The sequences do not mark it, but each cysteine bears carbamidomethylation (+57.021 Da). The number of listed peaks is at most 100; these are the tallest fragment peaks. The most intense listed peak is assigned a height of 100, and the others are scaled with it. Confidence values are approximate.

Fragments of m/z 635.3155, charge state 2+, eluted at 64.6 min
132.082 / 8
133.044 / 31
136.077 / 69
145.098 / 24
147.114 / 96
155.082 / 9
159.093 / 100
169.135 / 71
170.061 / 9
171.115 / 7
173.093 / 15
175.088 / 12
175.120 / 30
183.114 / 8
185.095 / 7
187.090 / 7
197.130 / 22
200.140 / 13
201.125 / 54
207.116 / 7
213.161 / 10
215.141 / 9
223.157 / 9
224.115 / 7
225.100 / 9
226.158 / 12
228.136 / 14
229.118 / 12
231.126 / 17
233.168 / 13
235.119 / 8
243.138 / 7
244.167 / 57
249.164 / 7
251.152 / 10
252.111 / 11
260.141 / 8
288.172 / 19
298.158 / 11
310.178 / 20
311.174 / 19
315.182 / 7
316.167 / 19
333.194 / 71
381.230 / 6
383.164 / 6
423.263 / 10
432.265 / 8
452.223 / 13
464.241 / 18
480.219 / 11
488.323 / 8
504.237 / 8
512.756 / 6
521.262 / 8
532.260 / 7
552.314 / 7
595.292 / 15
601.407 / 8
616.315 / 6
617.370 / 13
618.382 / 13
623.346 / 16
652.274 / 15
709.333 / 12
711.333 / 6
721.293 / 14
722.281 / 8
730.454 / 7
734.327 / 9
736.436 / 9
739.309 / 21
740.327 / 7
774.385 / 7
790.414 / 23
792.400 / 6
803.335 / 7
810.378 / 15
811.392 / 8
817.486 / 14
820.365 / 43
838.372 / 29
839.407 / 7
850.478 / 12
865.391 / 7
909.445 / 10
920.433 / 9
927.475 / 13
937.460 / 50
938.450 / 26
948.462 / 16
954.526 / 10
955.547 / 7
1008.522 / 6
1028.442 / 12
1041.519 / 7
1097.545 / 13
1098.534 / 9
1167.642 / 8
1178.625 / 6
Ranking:
  ATCSNLAELYK (very high)
Calculated mass: 1268.6071 Da
Explained intensity: 20%
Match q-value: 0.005
Species: Bombyx mori
Labelled peaks: 147.11 is y_1, 310.18 is y_2, 423.26 is y_3, 552.31 is y_4, 623.35 is y_5, 736.44 is y_6, 850.48 is y_7, 1097.55 is y_9, 173.09 is b_2, 155.08 is b_2-H2O, 145.10 is a_2, 133.04 is immonium C(cam), 136.08 is immonium Y

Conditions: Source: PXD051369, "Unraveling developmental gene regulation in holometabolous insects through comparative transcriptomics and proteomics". The sample originates from Bombyx mori. Recorded for this sample: material: whole animal; time: egg, freshly laid (white); stage: egg. The protease here was trypsin. Spectra from Orbitrap Exploris 480, fragmentation method HCD.